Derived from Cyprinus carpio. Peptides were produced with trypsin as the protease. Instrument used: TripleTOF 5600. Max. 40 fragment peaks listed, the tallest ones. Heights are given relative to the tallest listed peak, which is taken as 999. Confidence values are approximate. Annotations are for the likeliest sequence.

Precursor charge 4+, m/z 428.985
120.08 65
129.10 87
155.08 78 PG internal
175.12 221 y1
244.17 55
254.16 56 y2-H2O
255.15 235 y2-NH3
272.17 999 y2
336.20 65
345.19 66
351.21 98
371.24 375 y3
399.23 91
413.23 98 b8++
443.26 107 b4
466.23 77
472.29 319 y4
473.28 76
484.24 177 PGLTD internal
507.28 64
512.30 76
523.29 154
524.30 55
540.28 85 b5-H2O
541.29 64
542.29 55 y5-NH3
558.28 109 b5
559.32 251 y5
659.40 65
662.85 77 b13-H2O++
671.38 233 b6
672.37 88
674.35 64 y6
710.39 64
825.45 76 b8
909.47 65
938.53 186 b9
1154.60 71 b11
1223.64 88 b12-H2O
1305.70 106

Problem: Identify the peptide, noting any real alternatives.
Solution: KGEKDIPGLTDSTVPR 99%

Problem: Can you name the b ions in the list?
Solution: b4, b5, b6, b8, b9 and b11.

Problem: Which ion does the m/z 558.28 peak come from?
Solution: m/z 558.28 represents b5, namely the first 5 residues (KGEKD), charge 1+.

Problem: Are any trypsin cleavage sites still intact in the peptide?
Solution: The chain stayed uncut after K1 and K4, which makes 2.